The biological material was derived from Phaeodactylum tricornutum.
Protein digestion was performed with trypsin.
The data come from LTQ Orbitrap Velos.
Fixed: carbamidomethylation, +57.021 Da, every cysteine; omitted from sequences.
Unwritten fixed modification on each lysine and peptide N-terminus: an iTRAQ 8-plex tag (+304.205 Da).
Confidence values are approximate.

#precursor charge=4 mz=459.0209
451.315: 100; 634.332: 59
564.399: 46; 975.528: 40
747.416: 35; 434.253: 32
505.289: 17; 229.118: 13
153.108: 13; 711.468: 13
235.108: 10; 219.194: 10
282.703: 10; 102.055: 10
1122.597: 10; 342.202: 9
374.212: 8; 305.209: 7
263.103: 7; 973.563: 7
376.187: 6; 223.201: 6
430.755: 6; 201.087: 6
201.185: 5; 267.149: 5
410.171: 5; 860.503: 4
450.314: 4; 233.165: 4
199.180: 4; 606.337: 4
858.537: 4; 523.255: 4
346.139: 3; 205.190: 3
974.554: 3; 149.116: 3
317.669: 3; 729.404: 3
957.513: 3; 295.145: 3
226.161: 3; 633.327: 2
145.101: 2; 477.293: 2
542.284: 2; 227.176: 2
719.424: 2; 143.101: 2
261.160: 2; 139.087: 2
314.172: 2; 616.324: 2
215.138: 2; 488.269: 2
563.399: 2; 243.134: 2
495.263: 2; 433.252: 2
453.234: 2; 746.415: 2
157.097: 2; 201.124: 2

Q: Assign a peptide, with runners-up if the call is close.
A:
* EAEIIDFFLK (confident)

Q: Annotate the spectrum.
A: y1 at 451.315, b3 at 634.332, y2 at 564.399, b6 at 975.528, b4 at 747.416, b1 at 434.253, b2 at 505.289, int(ID) at 229.118, y3 at 711.468, int(DF-CO) at 235.108, y2^2+ at 282.703, E immonium at 102.055, b7 at 1122.597, int(IID) at 342.202, cleaved tag at 305.209, int(DF) at 263.103, y5 at 973.563, int(IDF) at 376.187, int(AE) at 201.087, int(FF-CO) at 267.149, int(DFF) at 410.171, b5 at 860.503, int(FL-CO) at 233.165, int(II-CO) at 199.180, a3 at 606.337, y4 at 858.537, int(IDFF) at 523.255, b4-H2O at 729.404, b6-H2O at 957.513, int(FF) at 295.145, y1^2+ at 226.161, a2 at 477.293, int(II) at 227.176, a4 at 719.424, int(FL) at 261.160, int(AEI) at 314.172, b3-H2O at 616.324, int(EI-CO) at 215.138, int(EI) at 243.134, int(ID-CO) at 201.124